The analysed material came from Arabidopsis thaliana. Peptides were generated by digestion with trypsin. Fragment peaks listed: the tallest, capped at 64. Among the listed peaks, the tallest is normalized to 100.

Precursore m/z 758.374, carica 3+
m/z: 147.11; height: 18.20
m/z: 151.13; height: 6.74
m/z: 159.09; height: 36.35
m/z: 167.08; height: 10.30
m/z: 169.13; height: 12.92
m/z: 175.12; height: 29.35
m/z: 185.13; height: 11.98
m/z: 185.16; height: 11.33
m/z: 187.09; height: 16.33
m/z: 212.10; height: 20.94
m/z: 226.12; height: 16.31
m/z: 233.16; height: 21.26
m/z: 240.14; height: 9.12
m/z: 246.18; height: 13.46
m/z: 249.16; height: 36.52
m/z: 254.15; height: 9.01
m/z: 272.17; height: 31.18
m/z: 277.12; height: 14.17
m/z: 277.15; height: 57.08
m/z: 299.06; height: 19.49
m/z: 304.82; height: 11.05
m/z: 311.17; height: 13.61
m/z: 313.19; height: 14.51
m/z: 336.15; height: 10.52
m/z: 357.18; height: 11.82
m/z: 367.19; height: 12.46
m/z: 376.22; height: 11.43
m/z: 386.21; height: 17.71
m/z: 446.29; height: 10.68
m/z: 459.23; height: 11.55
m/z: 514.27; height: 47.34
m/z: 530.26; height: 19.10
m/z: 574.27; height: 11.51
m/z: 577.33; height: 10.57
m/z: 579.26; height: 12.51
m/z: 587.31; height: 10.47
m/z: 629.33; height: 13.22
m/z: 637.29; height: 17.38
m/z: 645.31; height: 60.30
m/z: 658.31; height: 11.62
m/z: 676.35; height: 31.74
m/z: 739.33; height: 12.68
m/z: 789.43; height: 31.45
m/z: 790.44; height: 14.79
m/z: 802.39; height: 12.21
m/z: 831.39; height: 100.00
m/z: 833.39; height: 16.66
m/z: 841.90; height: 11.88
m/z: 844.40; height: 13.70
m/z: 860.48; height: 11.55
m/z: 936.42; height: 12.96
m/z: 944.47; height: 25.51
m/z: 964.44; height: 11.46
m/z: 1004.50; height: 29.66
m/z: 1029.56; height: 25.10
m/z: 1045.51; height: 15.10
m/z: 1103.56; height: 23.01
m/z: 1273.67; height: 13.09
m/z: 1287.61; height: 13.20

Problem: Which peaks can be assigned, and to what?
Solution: [(159.09, "Imm-W"), (175.12, "y_1"), (249.16, "a_2"), (272.17, "y_2"), (277.15, "b_2"), (311.17, "int. VPN"), (376.22, "b_3"), (386.21, "y_3"), (514.27, "y_4"), (645.31, "y_5"), (831.39, "y_6"), (944.47, "y_7")]

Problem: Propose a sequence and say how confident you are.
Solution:
1) IYVPNPQAETSEIWMQNPR 0.99